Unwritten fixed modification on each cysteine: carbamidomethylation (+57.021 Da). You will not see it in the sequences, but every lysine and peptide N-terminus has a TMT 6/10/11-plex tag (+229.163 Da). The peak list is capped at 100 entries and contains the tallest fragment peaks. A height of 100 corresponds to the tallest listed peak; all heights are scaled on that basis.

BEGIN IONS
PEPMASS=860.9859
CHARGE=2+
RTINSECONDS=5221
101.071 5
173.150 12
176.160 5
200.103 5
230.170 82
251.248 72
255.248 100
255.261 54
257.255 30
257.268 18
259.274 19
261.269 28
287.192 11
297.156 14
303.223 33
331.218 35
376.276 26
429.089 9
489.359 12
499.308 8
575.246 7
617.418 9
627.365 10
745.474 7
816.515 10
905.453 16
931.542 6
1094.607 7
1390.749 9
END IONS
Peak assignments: y1 +K 376.276 | y2 +L 489.359 | y3 +Q 617.418 | y4 +Q 745.474 | y5 +A 816.515 | y6 +D 931.542 | y7 +Y 1094.607 | y10 +PAQ 1390.749 | b1 +T 331.218 | b3 +PA 499.308 | b4 +Q 627.365 | b6 +YD 905.453 | a1 303.223 | internal-PAQ 297.156 | internal-PAQYD 575.246 | imm. Q 101.071 | cleaved tag 230.170
Peptide: TPAQYDAQQLK
Probability: 99%
Chemical formula: C71[13C]8H127N17[15N]2O23; Theoretical neutral mass: 1719.9561 Da; Precursor error: +0.6 ppm; Bonds covered: 9 of 10; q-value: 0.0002; Source protein: Annexin (A0A3Q2CCN7); Position in protein: 106-116; Species: Cyprinodon variegatus; Residues whose order the peaks leave open: P2-A3

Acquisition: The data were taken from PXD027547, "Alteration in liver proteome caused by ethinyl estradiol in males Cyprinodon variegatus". The specimen is from Cyprinodon variegatus. Recorded for this sample: run type: fraction series; material: liver; sex: male; TMT mix: 5 ethinyl estradiol 100 ng/L pools and 5 solvent control (DMSO) pools; time: 7 days exposure. The digest was prepared with trypsin. MS used: LTQ Orbitrap Elite.